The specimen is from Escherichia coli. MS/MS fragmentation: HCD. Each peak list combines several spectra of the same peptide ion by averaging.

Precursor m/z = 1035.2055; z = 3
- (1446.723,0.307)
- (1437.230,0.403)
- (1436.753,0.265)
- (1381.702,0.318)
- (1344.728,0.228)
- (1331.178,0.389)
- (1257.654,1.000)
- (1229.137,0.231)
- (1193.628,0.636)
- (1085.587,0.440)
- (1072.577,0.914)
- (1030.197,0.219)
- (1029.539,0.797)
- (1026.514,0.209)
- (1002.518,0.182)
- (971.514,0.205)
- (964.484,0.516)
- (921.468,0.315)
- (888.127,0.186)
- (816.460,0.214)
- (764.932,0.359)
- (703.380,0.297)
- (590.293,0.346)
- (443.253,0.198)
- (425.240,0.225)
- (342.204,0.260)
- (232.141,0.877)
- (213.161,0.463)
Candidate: VIETFGASEGGNKGIDIAGSKGQAIIATADGR
Conf.: 90%
PTMs: none; Molecular formula: C132H219N39O47; Share of listed intensity explained: 88%; Protein: Murein hydrolase activator NlpD (nlpD, P0ADA3); Taxon: Escherichia coli; Order not shown by the fragments: V1-I2, F5-G6, S8-E9, G10-D16, I17-A18, G19-K21, G22-A24, A27-D30, G31-R32
Annotation:
* 1257.654 = b26^2
* 1072.577 = y11
* 232.141 = y2
* 1029.539 = precursor-NH3^3
* 1193.628 = y25^2
* 964.484 = y30^3
* 213.161 = b2
* 1085.587 = y23^2
* 1437.230 = y30-H2O^2
* 1331.178 = y28^2
* 764.932 = y16^2
* 590.293 = y6
* 1381.702 = y29^2
* 921.468 = y29^3
* 703.380 = y7
* 1436.753 = b30^2
* 342.204 = b3
* 1229.137 = y26^2
* 1344.728 = y14
* 425.240 = b4-H2O
* 816.460 = y8
* 443.253 = b4